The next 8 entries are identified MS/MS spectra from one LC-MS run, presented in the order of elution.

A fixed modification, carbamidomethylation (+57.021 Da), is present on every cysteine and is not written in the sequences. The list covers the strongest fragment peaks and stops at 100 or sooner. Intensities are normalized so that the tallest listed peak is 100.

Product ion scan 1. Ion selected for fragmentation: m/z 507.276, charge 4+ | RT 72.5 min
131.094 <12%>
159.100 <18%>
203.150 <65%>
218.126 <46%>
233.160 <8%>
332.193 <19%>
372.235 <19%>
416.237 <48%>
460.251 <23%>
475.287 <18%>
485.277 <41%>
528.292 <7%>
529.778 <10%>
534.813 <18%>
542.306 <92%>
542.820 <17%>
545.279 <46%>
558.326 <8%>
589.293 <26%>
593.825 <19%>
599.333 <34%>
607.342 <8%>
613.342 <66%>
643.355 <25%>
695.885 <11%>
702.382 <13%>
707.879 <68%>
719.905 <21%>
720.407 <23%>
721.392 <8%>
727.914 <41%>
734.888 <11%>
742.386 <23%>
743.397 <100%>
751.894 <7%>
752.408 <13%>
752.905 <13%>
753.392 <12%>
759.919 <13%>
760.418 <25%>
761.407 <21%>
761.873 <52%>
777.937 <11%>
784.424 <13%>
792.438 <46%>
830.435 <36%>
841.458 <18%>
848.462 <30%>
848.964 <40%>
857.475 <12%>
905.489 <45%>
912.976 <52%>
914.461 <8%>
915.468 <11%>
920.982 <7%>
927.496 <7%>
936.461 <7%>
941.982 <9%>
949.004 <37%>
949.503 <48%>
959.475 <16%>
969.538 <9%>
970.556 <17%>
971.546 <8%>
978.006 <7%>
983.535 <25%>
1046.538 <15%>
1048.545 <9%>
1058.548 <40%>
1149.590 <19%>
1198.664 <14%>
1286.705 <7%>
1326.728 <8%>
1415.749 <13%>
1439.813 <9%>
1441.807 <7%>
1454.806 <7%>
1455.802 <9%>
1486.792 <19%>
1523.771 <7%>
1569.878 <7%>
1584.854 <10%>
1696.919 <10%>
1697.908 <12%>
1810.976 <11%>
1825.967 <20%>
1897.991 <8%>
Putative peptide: KGEQELQEVKVEAIPNSK (confident)
Calculated monoisotopic mass: 2025.0742 Da | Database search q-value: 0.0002 | Residues whose order the peaks leave open: K1-G2, I14-P15
Ions assigned:
  558.326 y5
  857.475 y8
  1897.991 y17
  131.094 z1
  218.126 z2
  542.306 z5
  613.342 z6
  742.386 z7
  841.458 z8
  485.277 z9 2+
  534.813 z10 2+
  599.333 z11 2+
  719.905 z13 2+
  784.424 z14 2+
  912.976 z16 2+
  203.150 c2
  332.193 c3
  460.251 c4
  589.293 c5
  702.382 c6
  830.435 c7
  959.475 c8
  1058.548 c9
  529.778 c9 2+
  593.825 c10 2+
  643.355 c11 2+
  707.879 c12 2+
  743.397 c13 2+
  848.462 c15 2+
  905.489 c16 2+
  949.004 c17 2+
  970.556 z9+H
  1198.664 z11+H
  1326.728 z12+H
  1439.813 z13+H
  1696.919 z15+H
  720.407 z13 2+ 13C
  848.964 c15 2+ 13C
  949.503 c17 2+ 13C

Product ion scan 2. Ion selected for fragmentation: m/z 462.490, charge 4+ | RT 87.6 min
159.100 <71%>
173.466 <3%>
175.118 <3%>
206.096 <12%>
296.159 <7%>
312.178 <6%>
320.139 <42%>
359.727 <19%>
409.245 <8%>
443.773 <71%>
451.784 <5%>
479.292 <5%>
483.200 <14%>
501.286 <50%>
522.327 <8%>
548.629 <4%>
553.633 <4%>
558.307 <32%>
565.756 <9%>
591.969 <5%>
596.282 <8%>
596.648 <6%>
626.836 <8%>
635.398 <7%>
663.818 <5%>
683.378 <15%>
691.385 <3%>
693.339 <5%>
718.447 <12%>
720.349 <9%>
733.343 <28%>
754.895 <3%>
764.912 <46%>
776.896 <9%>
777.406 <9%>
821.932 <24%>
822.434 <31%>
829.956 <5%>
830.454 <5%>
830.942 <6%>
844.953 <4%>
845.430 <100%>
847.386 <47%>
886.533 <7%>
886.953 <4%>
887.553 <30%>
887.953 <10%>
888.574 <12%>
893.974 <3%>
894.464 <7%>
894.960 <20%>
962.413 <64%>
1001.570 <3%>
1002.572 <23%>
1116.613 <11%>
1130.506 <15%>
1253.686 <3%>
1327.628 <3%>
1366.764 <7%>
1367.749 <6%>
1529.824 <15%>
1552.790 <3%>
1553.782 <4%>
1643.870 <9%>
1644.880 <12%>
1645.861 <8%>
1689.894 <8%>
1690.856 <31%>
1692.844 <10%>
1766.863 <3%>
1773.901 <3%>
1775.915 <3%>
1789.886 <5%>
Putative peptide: GMNYLHNDAPVPIIHR (confident)
Calculated monoisotopic mass: 1845.9308 Da | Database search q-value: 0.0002 | Residues whose order the peaks leave open: A9-P10, V11-P12
Ions assigned:
  175.118 y1
  312.178 y2
  635.398 y5
  159.100 z1
  296.159 z2
  409.245 z3
  522.327 z4
  718.447 z6
  359.727 z6 2+
  886.533 z8
  443.773 z8 2+
  1001.570 z9
  501.286 z9 2+
  558.307 z10 2+
  626.836 z11 2+
  683.378 z12 2+
  764.912 z13 2+
  821.932 z14 2+
  1773.901 z15
  591.969 z15 3+
  206.096 c2
  320.139 c3
  483.200 c4
  596.282 c5
  733.343 c6
  847.386 c7
  962.413 c8
  1130.506 c10
  565.756 c10 2+
  663.818 c12 2+
  1552.790 c14
  776.896 c14 2+
  845.430 c15 2+
  1002.572 z9+H
  1116.613 z10+H
  1366.764 z12+H
  1529.824 z13+H
  1643.870 z14+H
  822.434 z14 2+ 13C
  1553.782 c14 13C
  1644.880 z14+H 13C

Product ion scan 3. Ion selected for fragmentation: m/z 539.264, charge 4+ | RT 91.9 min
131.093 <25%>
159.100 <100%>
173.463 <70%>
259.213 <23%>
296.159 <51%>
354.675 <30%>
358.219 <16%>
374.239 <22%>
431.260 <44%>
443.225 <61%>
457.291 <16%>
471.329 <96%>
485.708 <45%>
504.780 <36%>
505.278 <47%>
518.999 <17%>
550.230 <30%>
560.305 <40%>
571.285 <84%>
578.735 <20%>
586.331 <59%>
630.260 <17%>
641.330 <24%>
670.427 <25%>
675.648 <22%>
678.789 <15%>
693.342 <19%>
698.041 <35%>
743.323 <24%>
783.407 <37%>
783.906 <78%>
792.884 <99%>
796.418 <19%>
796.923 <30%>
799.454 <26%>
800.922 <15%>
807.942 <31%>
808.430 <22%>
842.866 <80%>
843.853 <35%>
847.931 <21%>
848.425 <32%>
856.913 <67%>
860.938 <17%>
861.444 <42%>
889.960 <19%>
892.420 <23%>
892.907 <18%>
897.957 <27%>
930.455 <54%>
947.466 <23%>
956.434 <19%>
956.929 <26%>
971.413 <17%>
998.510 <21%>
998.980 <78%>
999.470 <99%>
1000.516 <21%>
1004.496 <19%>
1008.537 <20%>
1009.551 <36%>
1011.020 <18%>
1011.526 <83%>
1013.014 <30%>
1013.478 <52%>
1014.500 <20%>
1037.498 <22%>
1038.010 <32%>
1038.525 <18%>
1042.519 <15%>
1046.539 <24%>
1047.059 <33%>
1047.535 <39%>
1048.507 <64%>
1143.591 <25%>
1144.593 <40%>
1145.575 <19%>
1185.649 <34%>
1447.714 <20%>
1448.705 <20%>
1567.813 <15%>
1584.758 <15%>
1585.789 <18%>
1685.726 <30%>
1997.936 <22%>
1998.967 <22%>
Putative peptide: ILQVAQELSGEDM(ox)HQFHR (confident)
Calculated monoisotopic mass: 2153.0324 Da | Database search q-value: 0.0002 | Residues whose order the peaks leave open: Q3-V4, A5-Q6, L8-S9, D12-M13
Ions assigned:
  159.100 z1
  296.159 z2
  443.225 z3
  571.285 z4
  354.675 z5 2+
  485.708 z7 2+
  550.230 z8 2+
  578.735 z9 2+
  678.789 z11 2+
  743.323 z12 2+
  842.866 z14 2+
  956.434 z16 2+
  675.648 z17 3+
  471.329 c4
  670.427 c6
  799.454 c7
  1185.649 c11
  1447.714 c13
  1584.758 c14
  792.884 c14 2+
  856.913 c15 2+
  930.455 c16 2+
  998.980 c17 2+
  971.413 z7+H
  1685.726 z14+H
  956.929 z16 2+ 13C

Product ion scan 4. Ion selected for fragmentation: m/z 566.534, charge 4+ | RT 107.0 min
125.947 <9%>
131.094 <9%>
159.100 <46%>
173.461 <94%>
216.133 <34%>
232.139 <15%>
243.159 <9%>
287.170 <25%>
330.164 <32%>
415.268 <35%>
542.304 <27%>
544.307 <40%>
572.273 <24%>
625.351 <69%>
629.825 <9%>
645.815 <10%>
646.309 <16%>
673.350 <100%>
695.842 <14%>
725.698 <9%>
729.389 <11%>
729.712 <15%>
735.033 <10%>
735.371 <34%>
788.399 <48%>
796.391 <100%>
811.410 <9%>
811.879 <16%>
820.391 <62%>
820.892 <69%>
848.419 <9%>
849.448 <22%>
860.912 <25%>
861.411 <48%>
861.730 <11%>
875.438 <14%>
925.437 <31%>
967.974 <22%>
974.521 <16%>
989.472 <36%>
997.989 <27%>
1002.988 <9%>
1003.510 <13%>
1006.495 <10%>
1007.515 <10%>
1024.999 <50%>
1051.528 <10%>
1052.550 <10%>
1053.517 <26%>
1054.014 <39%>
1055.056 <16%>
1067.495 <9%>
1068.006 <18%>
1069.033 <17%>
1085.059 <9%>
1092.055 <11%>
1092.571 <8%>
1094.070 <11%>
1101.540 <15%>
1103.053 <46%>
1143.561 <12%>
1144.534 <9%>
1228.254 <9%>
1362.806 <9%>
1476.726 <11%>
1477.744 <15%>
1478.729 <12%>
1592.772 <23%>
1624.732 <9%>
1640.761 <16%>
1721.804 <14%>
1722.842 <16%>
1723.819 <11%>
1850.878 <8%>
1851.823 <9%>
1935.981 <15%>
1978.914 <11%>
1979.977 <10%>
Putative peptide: TPAKEEDAFHFVSYVPVNGR (confident)
Calculated monoisotopic mass: 2262.1069 Da | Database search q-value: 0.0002 | Residues whose order the peaks leave open: T1-P2, D7-F9, V15-V17
Ions assigned:
  232.139 y2
  542.304 y5
  159.100 z1
  330.164 z3
  625.351 z6
  875.438 z8
  974.521 z9
  629.825 z11 2+
  796.391 z14 2+
  860.912 z15 2+
  925.437 z16 2+
  989.472 z17 2+
  216.133 c2
  287.170 c3
  415.268 c4
  544.307 c5
  673.350 c6
  1006.495 c9
  1143.561 c10
  572.273 c10 2+
  645.815 c11 2+
  1476.726 c13
  820.391 c14 2+
  967.974 c17 2+
  1024.999 c18 2+
  1053.517 c19 2+
  1592.772 z14+H
  1850.878 z16+H
  820.892 c14 2+ 13C
  861.411 z15 2+ 13C
  1054.014 c19 2+ 13C

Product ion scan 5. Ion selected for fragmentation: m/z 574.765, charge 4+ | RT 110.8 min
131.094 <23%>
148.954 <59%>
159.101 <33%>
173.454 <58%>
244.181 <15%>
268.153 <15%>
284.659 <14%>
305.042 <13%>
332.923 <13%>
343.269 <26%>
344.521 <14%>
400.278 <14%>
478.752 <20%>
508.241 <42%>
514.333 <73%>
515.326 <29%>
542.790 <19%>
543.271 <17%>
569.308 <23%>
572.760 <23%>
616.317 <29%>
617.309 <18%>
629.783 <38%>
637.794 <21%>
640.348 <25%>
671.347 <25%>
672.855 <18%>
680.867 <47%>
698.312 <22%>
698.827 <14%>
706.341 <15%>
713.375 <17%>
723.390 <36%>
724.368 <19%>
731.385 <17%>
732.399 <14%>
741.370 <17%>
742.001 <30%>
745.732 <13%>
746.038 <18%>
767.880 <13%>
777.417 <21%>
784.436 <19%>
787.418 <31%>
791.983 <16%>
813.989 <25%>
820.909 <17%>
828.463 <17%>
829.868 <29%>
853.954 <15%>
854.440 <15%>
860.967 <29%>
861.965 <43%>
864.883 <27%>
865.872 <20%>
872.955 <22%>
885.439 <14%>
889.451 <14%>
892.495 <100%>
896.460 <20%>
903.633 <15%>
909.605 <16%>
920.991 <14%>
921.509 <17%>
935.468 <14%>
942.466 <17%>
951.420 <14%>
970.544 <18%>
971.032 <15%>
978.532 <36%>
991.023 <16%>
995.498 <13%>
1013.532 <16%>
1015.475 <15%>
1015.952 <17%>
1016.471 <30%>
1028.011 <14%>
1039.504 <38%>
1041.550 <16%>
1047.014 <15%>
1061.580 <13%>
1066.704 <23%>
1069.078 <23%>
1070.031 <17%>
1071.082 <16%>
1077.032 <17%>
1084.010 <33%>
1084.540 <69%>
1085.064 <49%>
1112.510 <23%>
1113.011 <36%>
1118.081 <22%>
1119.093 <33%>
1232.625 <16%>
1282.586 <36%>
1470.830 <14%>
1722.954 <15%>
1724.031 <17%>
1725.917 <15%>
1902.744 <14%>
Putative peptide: GLSFFAFDHNEEYQQAQHK (confident)
Calculated monoisotopic mass: 2295.0345 Da | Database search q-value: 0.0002 | Residues whose order the peaks leave open: G1-F5, E12-A16
Ions assigned:
  131.094 z1
  268.153 z2
  1015.475 z8
  508.241 z8 2+
  572.760 z9 2+
  629.783 z10 2+
  698.312 z11 2+
  864.883 z14 2+
  569.308 c5
  640.348 c6
  787.418 c7
  1039.504 c9
  1282.586 c11
  951.420 c16 2+

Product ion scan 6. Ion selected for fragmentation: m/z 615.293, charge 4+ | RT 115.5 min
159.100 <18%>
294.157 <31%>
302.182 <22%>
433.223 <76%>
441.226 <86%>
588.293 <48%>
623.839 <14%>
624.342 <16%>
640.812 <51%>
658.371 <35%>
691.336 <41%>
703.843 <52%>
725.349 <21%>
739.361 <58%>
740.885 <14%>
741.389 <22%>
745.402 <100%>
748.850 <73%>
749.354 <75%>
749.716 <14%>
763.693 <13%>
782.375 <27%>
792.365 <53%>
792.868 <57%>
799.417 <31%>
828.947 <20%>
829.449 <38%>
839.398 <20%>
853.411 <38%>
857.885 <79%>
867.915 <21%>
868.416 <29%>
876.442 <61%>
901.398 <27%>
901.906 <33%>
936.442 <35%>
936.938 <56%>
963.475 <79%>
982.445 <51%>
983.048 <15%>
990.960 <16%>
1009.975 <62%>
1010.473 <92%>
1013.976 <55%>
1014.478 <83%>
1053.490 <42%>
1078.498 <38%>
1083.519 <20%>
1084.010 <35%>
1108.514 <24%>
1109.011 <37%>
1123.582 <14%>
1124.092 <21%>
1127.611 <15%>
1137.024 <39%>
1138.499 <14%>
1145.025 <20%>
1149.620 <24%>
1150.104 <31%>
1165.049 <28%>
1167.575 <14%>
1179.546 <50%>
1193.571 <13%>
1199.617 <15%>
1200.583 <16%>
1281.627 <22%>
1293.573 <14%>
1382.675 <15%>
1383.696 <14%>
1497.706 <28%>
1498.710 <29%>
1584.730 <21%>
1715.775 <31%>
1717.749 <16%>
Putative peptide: GIGGMKPSMSDTNLAEAGHFFYK (confident)
Calculated monoisotopic mass: 2457.1457 Da | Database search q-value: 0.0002 | Residues whose order the peaks leave open: G1-G4, K6-P7, N13-L14
Ions assigned:
  294.157 z2
  441.226 z3
  588.293 z4
  725.349 z5
  782.375 z6
  853.411 z7
  982.445 z8
  1053.490 z9
  640.812 z11 2+
  691.336 z12 2+
  748.850 z13 2+
  792.365 z14 2+
  857.885 z15 2+
  901.398 z16 2+
  1013.976 z18 2+
  302.182 c4
  433.223 c5
  658.371 c7
  745.402 c8
  876.442 c9
  963.475 c10
  1078.498 c11
  1179.546 c12
  703.843 c14 2+
  739.361 c15 2+
  839.398 c17 2+
  867.915 c18 2+
  936.442 c19 2+
  1009.975 c20 2+
  1165.049 c22 2+
  1167.575 z10+H
  1281.627 z11+H
  1382.675 z12+H
  1497.706 z13+H
  1584.730 z14+H
  1715.775 z15+H
  749.354 z13 2+ 13C
  792.868 z14 2+ 13C
  868.416 c18 2+ 13C
  901.906 z16 2+ 13C
  936.938 c19 2+ 13C
  1010.473 c20 2+ 13C
  1014.478 z18 2+ 13C
  1498.710 z13+H 13C

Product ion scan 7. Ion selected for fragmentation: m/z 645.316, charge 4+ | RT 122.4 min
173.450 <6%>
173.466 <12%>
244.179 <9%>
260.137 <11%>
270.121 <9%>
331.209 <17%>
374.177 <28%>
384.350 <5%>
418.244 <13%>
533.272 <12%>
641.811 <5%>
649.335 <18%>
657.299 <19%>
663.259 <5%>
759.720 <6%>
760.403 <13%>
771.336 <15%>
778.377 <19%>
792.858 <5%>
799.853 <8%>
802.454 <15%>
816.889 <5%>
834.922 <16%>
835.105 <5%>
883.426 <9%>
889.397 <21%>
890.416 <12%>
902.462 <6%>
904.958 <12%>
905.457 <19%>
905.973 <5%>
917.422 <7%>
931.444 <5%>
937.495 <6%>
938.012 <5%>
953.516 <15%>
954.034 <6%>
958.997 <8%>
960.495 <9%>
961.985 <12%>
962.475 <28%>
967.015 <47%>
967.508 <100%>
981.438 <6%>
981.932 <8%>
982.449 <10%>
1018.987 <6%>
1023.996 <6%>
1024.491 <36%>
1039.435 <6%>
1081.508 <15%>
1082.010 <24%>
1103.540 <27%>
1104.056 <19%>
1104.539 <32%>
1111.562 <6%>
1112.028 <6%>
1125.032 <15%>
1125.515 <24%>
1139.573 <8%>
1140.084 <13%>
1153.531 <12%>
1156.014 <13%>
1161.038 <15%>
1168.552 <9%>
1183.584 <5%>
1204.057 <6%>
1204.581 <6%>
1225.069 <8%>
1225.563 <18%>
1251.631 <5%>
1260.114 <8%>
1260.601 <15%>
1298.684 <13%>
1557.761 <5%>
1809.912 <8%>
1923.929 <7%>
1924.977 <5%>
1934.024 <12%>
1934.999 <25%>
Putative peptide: NQNAPDNRPEENFFSRLDSSLK (fairly confident)
Calculated monoisotopic mass: 2577.2208 Da | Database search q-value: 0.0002 | Residues whose order the peaks leave open: N1-Q2, A4-D6, R8-P9, N12-S15, R16-L17
Ions assigned:
  244.179 z2
  331.209 z3
  418.244 z4
  533.272 z5
  802.454 z7
  649.335 z11 2+
  778.377 z13 2+
  904.958 z15 2+
  961.985 z16 2+
  1103.540 z19 2+
  260.137 c2
  374.177 c3
  657.299 c6
  771.336 c7
  1024.491 c9
  1153.531 c10
  889.397 c15 2+
  1023.996 c17 2+
  1081.508 c18 2+
  1125.032 c19 2+
  1168.552 c20 2+
  1225.069 c21 2+
  1298.684 z11+H
  1809.912 z15+H
  905.457 z15 2+ 13C
  1082.010 c18 2+ 13C
  1225.563 c21 2+ 13C

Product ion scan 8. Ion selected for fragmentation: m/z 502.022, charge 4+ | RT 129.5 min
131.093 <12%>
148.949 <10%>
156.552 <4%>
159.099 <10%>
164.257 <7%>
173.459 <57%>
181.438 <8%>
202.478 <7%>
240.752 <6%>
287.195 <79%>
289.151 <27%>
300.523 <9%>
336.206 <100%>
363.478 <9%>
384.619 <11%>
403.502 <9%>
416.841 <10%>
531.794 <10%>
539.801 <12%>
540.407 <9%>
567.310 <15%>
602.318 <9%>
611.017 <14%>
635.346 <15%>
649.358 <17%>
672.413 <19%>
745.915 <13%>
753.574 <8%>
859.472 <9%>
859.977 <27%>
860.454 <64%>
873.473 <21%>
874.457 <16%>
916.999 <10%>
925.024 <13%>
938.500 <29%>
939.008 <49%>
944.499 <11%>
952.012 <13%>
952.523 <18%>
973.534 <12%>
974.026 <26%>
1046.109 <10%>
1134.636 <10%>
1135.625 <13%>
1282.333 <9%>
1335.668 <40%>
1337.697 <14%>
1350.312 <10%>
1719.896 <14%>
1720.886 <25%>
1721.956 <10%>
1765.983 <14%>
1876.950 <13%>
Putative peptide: SSPDLTGVVAVYEDLRRK (fairly confident)
Calculated monoisotopic mass: 2004.0640 Da | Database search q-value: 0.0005 | Residues whose order the peaks leave open: S1-P3, D4-V9, V11-E13, D14-R16
Ions assigned:
  131.093 z1
  287.195 z2
  336.206 z5 2+
  531.794 z8 2+
  567.310 z9 2+
  859.472 z15 2+
  289.151 c3
  873.473 c9
  944.499 c10
  1335.668 c13
  1719.896 c16
  860.454 c16 2+
  938.500 c17 2+
  672.413 z5+H
  939.008 c17 2+ 13C
  1720.886 c16 13C

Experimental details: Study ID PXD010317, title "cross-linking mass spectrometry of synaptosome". This sample is of Mus musculus origin. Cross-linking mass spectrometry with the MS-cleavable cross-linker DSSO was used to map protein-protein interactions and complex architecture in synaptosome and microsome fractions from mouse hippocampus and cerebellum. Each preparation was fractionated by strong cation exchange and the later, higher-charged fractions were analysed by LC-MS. Sample details: run type: fraction series; strain: C57BL/6; material: hippocampus; extract: synaptosome fraction; treatment: DSSO cross-linking; fraction: SCX fraction 18. The peptides result from digestion with trypsin. How were the spectra acquired? On LTQ Orbitrap Elite, using ETD.